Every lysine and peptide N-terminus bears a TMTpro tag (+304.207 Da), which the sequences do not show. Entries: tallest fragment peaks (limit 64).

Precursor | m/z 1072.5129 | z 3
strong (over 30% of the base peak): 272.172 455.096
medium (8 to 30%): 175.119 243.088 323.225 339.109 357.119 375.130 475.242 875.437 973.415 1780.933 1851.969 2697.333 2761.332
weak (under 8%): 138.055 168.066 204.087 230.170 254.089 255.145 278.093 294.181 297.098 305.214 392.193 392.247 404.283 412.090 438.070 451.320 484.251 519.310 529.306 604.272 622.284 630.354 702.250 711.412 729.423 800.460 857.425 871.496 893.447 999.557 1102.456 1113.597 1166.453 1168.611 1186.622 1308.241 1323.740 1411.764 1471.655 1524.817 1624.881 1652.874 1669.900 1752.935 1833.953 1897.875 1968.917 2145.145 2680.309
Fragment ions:
m/z 392.25: b1 +S
m/z 529.31: b2 +H
m/z 630.35: b3 +T
m/z 729.42: b4 +V
m/z 800.46: b5 +A
m/z 871.50: b6 +A
m/z 999.56: b7 +Q
m/z 1113.60: b9 +GG
m/z 1411.76: b12 +INA
m/z 711.41: b4-H2O
m/z 305.21: tag ion
Match: SHTVAAQGGINAALGNMEEDNWRWHF
Posterior probability: 0.90
Close rivals: n/a
PTMs: only the fixed ones | From protein: Succinate dehydrogenase [ubiquinone] flavoprotein subunit, mitochondrial (SDHA, P31040) | Protein's organism: Homo sapiens

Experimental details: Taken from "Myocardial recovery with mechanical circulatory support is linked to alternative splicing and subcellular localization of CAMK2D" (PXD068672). Species: Homo sapiens. Sample conditions: material: left ventricular myocardium. Protein cleavage by trypsin. Instrument for these spectra: Q Exactive HF-X. Fragment peaks have been charge-reduced to 1+ wherever their charge could be determined.